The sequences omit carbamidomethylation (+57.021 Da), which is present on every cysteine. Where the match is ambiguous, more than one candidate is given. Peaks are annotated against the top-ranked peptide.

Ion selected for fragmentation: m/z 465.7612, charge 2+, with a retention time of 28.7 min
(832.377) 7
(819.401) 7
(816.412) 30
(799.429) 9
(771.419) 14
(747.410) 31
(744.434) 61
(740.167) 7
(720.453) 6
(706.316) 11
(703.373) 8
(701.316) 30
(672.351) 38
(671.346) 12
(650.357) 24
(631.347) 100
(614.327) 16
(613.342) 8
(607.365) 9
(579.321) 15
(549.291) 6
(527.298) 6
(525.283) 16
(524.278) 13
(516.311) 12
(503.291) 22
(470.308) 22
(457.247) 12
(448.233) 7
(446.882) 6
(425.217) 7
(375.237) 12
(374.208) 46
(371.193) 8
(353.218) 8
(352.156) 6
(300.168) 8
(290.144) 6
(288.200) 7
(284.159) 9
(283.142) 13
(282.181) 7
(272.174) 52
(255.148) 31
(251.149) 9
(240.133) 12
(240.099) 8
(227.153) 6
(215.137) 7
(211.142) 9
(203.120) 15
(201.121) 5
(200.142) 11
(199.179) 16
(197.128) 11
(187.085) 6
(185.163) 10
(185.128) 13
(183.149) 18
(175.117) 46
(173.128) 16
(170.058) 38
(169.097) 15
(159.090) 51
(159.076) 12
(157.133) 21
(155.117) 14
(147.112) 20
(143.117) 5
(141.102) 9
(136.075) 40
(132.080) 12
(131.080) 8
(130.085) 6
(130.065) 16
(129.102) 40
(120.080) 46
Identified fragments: 159.09 (imm. W); 175.12 (y_1); 272.17 (a_2); 288.20 (y_2); 300.17 (b_2); 375.24 (y_3); 457.25 (parent-NH3(2+)); 503.29 (y_4); 613.34 (y_5-H2O); 614.33 (y_5-NH3); 631.35 (y_5); 744.43 (y_6)
First choice: WLQQSLR (prob. 0.99)
Mods: none
Elemental formula: C42H67N13O11
Theoretical neutral mass: 929.5083 Da
Precursor error: -0.5 ppm
Backbone bonds with an ion: 6 of 6
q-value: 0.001
Species: Caenorhabditis elegans
Precursor neutral mass: 929.508 Da
Stretches of unproven order: none

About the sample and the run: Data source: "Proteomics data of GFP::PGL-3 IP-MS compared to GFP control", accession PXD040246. Material from Caenorhabditis elegans was analysed. The sample: material: embryos; treatment: heat stress (26 °C); extract: GFP-Trap immunoprecipitation. The protease used was trypsin. Spectra were recorded on Orbitrap Exploris 480 using HCD fragmentation.